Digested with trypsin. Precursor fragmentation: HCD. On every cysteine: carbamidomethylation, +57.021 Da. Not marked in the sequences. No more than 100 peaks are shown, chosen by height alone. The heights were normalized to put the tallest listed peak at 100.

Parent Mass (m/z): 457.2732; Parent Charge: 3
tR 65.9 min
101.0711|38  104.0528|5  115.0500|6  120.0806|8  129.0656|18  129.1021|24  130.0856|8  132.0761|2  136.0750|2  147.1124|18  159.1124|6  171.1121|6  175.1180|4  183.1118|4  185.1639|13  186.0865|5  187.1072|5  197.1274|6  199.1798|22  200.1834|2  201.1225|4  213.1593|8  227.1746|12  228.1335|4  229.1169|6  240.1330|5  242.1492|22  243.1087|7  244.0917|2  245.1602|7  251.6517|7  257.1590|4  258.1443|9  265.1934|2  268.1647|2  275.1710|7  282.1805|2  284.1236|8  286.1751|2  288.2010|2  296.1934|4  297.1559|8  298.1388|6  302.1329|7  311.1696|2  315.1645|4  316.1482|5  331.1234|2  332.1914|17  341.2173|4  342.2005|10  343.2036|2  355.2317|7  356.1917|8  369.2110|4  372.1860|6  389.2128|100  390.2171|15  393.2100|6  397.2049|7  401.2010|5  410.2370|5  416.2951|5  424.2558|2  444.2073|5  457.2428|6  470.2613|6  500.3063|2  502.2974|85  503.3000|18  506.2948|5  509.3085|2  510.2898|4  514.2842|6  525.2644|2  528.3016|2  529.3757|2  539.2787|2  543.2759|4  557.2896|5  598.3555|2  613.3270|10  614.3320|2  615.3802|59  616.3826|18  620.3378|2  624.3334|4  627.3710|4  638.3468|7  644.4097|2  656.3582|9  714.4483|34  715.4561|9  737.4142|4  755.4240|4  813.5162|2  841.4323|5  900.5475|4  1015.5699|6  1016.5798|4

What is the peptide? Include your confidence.
  GALLDSVVILGGQK | very high

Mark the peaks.
101.0711	a2
115.0500	internal GG
129.0656	b2
129.1021	y1-H2O
130.0856	y1-NH3
147.1124	y1
159.1124	internal SV-CO
171.1121	internal LG
185.1639	internal VI-CO
186.0865	internal GQ
187.1072	internal SV
199.1798	internal LL-CO
200.1834	internal LL-CO iso1
201.1225	internal LD-CO
213.1593	internal VI
227.1746	internal LL
228.1335	internal LGG
229.1169	internal LD
242.1492	b3
243.1087	internal GGQ
251.6517	y5^2+
257.1590	y2-H2O
258.1443	y2-NH3
268.1647	internal SVV-H2O
275.1710	y2
284.1236	internal DSV-H2O
286.1751	internal SVV
298.1388	internal LDS-H2O
302.1329	internal DSV
315.1645	y3-NH3
316.1482	internal LDS
332.1914	y3
341.2173	internal ILGG
342.2005	internal LLD
343.2036	internal LLD iso1
355.2317	b4
356.1917	internal LGGQ
372.1860	y4-NH3
389.2128	y4
390.2171	y4 iso1
401.2010	internal DSVV
470.2613	b5
502.2974	y5
503.3000	y5 iso1
539.2787	b6-H2O
557.2896	b6
598.3555	y6-NH3
615.3802	y6
616.3826	y6 iso1
638.3468	b7-H2O
656.3582	b7
714.4483	y7
715.4561	y7 iso1
737.4142	b8-H2O
755.4240	b8
813.5162	y8
900.5475	y9
1015.5699	y10
1016.5798	y10 iso1

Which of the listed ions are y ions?
y1, y2, y3, y4, y5, y6, y7, y8, y9 and y10.